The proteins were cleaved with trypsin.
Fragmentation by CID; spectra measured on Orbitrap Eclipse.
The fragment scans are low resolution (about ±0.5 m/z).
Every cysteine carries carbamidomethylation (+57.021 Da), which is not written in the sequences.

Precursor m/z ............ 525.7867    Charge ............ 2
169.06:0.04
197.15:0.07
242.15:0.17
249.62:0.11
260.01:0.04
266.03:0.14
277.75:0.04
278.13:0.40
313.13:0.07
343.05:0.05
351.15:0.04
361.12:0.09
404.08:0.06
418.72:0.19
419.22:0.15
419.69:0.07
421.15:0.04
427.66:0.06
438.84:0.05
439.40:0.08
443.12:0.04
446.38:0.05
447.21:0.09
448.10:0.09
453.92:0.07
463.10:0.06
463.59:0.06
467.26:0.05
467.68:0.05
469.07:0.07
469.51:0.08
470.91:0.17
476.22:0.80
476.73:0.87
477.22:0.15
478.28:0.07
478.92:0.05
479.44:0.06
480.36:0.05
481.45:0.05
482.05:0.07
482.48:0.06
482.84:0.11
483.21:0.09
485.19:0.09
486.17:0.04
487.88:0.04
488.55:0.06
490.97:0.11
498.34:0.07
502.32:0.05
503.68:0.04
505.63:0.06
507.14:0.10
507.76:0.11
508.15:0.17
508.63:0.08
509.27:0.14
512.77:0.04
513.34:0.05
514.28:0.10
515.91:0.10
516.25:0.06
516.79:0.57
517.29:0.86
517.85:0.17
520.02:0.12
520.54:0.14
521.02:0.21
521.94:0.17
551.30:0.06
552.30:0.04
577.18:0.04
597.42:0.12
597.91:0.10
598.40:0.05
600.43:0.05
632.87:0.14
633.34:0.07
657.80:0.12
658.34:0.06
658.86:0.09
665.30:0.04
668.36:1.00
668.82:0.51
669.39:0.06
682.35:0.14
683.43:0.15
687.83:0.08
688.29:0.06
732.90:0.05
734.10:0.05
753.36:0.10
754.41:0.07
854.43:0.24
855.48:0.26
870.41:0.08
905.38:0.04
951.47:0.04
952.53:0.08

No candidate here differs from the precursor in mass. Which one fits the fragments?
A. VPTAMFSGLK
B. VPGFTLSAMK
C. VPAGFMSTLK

A, namely VPTAMFSGLK. How many b and y ions match? 11 for A, 7 for B and 8 for C.

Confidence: 0.99
Peaks accounted for: [(551.30, "y5"), (682.35, "y6"), (753.36, "y7"), (854.43, "y8"), (951.47, "y9"), (476.73, "y9++"), (197.15, "b2"), (242.15, "y2-H2O"), (665.30, "y6-NH3"), (351.15, "b4-H2O"), (169.06, "a2"), (516.79, "p-H2O++")]